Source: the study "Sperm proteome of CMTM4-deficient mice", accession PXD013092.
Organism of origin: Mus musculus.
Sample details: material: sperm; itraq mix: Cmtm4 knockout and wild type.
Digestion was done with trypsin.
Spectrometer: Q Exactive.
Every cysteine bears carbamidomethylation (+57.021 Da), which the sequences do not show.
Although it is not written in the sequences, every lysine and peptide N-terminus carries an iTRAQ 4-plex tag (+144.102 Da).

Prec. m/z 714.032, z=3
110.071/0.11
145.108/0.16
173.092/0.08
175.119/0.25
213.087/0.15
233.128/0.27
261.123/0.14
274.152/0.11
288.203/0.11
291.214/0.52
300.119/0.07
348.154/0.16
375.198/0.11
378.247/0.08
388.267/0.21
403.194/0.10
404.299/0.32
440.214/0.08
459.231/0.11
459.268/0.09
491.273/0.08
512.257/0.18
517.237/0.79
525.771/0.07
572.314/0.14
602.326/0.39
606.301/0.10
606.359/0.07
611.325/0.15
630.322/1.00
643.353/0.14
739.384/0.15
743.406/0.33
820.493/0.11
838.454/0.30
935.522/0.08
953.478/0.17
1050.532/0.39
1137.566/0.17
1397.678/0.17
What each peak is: immonium H at 110.071, tag ion at 145.108, y(1)+ at 175.119, internal-PD at 213.087, internal-PY-CO at 233.128, internal-PY at 261.123, b(1)+ at 274.152, internal-SPD at 300.119, internal-PYS at 348.154, y(3)+ at 375.198, b(2)+ at 403.194, internal-PDVQ at 440.214, y(4)+ at 512.257, b(3)+ at 517.237, y(9)++ at 525.771, a(4)+ at 602.326, y(5)+ at 611.325, b(4)+ at 630.322, y(6)+ at 739.384, b(5)+ at 743.406, y(7)+ at 838.454, y(8)+ at 953.478, y(9)+ at 1050.532, y(10)+ at 1137.566, y(12)+ at 1397.678
Putative peptide: EENLIPYSPDVQVHAER [confident]
Formula: C91[13C]3H146N25[15N]O31
Matched intensity: 73%
Bonds covered: 14 of 16
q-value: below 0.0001
Protein match: ER membrane protein complex subunit 1 (Emc1, Q8C7X2)
Residues: 896-912
Species: Mus musculus
Observed mass: 2139.074 Da
Residues the ladder does not order: P6-Y7, A15-E16